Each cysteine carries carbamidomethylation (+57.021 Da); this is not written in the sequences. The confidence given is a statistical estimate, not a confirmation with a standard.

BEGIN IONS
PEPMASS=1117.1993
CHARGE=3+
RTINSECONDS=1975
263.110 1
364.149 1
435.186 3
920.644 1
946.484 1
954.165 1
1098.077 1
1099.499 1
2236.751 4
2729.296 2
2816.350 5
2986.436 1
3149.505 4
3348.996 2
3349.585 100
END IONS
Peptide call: AEYAVSPDTAIYATATGNKKDYDTNVATQDR
Certainty: low
Precursor neutral mass: 3348.576 Da
Annotation:
b3	364.149
b4	435.186
y25	2729.296
y26	2816.350
y28	2986.436
y29	3149.505
precursor	3349.585

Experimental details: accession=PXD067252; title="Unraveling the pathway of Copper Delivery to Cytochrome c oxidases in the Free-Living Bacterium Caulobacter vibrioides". Origin (species): Caulobacter vibrioides NA1000. Experimental condition: strain: NA1000; material: whole cells. Enzyme used for proteolysis: trypsin. Measured on timsTOF Pro.